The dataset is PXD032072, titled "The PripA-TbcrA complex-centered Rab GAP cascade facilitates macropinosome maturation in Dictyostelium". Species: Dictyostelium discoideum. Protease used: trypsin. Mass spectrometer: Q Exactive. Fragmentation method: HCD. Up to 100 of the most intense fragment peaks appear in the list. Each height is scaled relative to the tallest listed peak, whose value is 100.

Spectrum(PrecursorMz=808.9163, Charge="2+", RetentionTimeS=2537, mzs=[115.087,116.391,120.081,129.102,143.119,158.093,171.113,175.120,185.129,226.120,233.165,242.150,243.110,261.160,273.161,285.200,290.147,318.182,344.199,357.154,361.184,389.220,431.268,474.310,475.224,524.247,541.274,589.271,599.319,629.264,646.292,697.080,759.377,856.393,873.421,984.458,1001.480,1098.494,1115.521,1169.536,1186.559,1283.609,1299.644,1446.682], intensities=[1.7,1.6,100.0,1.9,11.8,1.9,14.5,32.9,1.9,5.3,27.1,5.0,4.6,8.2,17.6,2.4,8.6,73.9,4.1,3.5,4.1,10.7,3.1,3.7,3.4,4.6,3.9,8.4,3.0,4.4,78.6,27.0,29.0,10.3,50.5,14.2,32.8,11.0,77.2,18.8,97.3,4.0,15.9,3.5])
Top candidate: GLFIANQNIGNNADR
Probability: 0.99
Alternative assignments: none in contention
Modified residues: none
Elemental formula: C68H109N23O23
Precursor error: +7.0 ppm
Intensity explained: 89%
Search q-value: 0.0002
From protein: Protein DD3-3 (DD3-3, Q58A42)
Protein's organism: Dictyostelium discoideum
Stretches of unproven order: G1-L2
Peaks accounted for: 120.081 imm. F, 1186.559 y11, 646.292 y6, 1115.521 y10, 318.182 b3, 873.421 y8, 175.120 y1, 1001.480 y9, 759.377 y7, 233.165 int LF-28, 1169.536 y11-17, 1299.644 y12, 171.113 b2, 984.458 y9-17, 143.119 a2, 1098.494 y10-17, 856.393 y8-17, 290.147 y2, 589.271 y5, 261.160 int LF, 243.110 int NQ, 629.264 y6-17, 361.184 y3, 357.154 int NQN, 475.224 y4, 431.268 b4, 599.319 b6-17, 185.129 int IA, 158.093 y1-17